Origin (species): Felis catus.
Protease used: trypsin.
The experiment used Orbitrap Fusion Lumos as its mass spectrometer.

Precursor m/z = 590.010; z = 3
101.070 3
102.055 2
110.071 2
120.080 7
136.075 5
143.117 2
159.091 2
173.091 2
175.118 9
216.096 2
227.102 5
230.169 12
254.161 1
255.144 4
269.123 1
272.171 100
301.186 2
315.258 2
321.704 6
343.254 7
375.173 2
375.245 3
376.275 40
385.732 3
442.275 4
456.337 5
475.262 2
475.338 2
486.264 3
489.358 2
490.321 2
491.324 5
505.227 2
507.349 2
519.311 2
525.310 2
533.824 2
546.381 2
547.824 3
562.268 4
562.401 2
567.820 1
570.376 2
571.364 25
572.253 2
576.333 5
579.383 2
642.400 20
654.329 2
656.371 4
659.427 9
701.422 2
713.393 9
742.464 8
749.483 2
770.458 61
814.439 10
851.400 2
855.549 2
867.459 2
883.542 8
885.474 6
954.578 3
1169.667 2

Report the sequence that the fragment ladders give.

For precursor m/z 590.010 and charge 3+: neutral mass 1767.008 Da.

From a start of water plus a proton (19.018), the y ions read from the C-terminal end:
y1 175.118: +156.100 = R
y2 272.171: +97.053 = P
y4 486.264: +214.093 = a gap, perhaps D + V
y6 656.371: +170.107 = a gap, perhaps A + V, or G + L/I
y7 713.393: +57.022 = G
y8 814.439: +101.046 = T
y9 885.474: +71.035 = A
MH+ - last y ion: 882.54 = an unassigned stretch

b-ion series, N-terminus onward, starting at 1.007 (a proton):
b1 343.254: +342.247 = L/I with the terminal +229.16
b2 456.337: +113.083 = L/I
b3 571.364: +115.027 = D
b4 642.400: +71.036 = A
b5 770.458: +128.058 = Q
b6 883.542: +113.084 = L/I
b7 954.578: +71.036 = A
b(n) 1169.667: +215.089 = a gap, perhaps N + T, or Q + S

The complement of y 656.371 lies 57.02 from b 1169.667: G
The complement of y 486.264 lies 113.09 from b 1169.667: L/I

Partial sequence: [TMT6plex]-LLDAQLATGGL[214.093]PR. Any L could be I.

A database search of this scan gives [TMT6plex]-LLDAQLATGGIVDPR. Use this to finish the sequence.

VD accounts for the 214.093 gap (calc. 214.095).
Whole peptide: calculated 1767.009 Da, measured 1767.008.

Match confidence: firm
Identified fragments:
272.17: y_2
770.46: b_5
571.36: b_3
642.40: b_4
230.17: cleaved tag
814.44: y_8
713.39: y_7
175.12: y_1
883.54: b_6
742.46: a_5
343.25: b_1
885.47: y_9
456.34: b_2
255.14: y_2-NH3
656.37: y_6
101.07: immonium Q
486.26: y_4
954.58: b_7
315.26: a_1
1169.67: b_10
867.46: y_9-H2O
173.09: int(AT)
855.55: a_6
216.10: int(TGG)
254.16: y_2-H2O